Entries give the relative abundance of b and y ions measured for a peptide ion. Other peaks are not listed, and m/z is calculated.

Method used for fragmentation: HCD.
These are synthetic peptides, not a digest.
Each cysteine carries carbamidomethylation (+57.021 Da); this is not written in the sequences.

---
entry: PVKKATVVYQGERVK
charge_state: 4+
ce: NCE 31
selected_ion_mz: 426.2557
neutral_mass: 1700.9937
peaks:
- [147.11, 14, "y1"]
- [197.13, 17, "b2"]
- [201.64, 4, "y3++"]
- [227.16, 7, "b4++"]
- [246.18, 2, "y2"]
- [262.68, 9, "b5++"]
- [294.68, 8, "y5++"]
- [313.21, 7, "b6++"]
- [325.22, 5, "b3"]
- [358.71, 10, "y6++"]
- [362.74, 26, "b7++"]
- [393.56, 1, "y10+++"]
- [402.28, 11, "y3"]
- [412.27, 49, "b8++"]
- [440.24, 43, "y7++"]
- [453.32, 4, "b4"]
- [459.93, 2, "y12+++"]
- [486.28, 6, "b13+++"]
- [489.77, 48, "y8++"]
- [493.81, 17, "b9++"]
- [502.63, 20, "y13+++"]
- [519.30, 2, "b14+++"]
- [524.36, 6, "b5"]
- [531.32, 12, "y4"]
- [535.65, 19, "y14+++"]
- [539.31, 22, "y9++"]
- [557.83, 2, "b10++"]
- [586.35, 1, "b11++"]
- [588.35, 100, "y5"]
- [589.83, 13, "y10++"]
- [625.35, 10, "y11++"]
- [689.40, 21, "y12++"]
- [716.40, 38, "y6"]
- [724.47, 9, "b7"]
- [728.92, 1, "b13++"]
- [753.44, 2, "y13++"]
- [823.54, 7, "b8"]
- [879.47, 23, "y7"]
- [978.54, 6, "y8"]

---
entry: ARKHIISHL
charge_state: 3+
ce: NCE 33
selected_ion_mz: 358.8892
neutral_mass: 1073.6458
peaks:
- [132.10, 36, "y1"]
- [228.15, 21, "b2"]
- [247.15, 11, "b4++"]
- [269.16, 100, "y2"]
- [303.70, 18, "b5++"]
- [356.19, 89, "y3"]
- [356.24, 51, "b3"]
- [360.21, 5, "y6++"]
- [403.75, 8, "b7++"]
- [469.28, 46, "y4"]
- [472.28, 12, "b8++"]
- [493.30, 86, "b4"]
- [582.36, 13, "y5"]
- [606.38, 27, "b5"]
- [719.47, 7, "b6"]
- [806.50, 7, "b7"]

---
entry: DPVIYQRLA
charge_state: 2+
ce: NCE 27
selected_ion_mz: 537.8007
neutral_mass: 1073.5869
peaks:
- [203.14, 2, "y2"]
- [213.09, 22, "b2"]
- [312.16, 75, "b3"]
- [359.24, 6, "y3"]
- [382.23, 1, "y6++"]
- [425.24, 22, "b4"]
- [431.76, 3, "y7++"]
- [436.73, 12, "b7++"]
- [480.29, 14, "y8++"]
- [487.30, 18, "y4"]
- [493.28, 4, "b8++"]
- [588.30, 4, "b5"]
- [650.36, 100, "y5"]
- [763.45, 75, "y6"]
- [862.51, 19, "y7"]
- [872.46, 3, "b7"]

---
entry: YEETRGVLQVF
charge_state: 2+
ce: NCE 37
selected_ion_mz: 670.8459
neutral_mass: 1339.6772
peaks:
- [166.09, 64, "y1"]
- [265.15, 25, "y2"]
- [293.11, 29, "b2"]
- [368.67, 2, "b6++"]
- [393.21, 1, "y3"]
- [418.20, 5, "b7++"]
- [422.16, 5, "b3"]
- [474.74, 3, "b8++"]
- [523.20, 2, "b4"]
- [588.31, 1, "b10++"]
- [679.30, 16, "b5"]
- [736.33, 21, "b6"]
- [835.39, 65, "b7"]
- [919.54, 10, "y8"]
- [948.48, 85, "b8"]
- [1076.54, 100, "b9"]
- [1175.61, 4, "b10"]
- [1177.62, 6, "y10"]

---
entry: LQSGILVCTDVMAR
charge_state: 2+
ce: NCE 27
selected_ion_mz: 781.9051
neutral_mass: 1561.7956
peaks:
- [175.12, 3, "y1"]
- [242.15, 48, "b2"]
- [246.16, 3, "y2"]
- [329.18, 13, "b3"]
- [377.20, 3, "y3"]
- [386.20, 15, "b4"]
- [476.26, 10, "y4"]
- [499.29, 16, "b5"]
- [591.29, 5, "y5"]
- [612.37, 5, "b6"]
- [661.33, 4, "y12++"]
- [692.34, 11, "y6"]
- [711.44, 4, "b7"]
- [725.36, 4, "y13++"]
- [852.37, 78, "y7"]
- [951.44, 73, "y8"]
- [1064.52, 100, "y9"]
- [1177.61, 10, "y10"]
- [1234.63, 24, "y11"]
- [1321.66, 74, "y12"]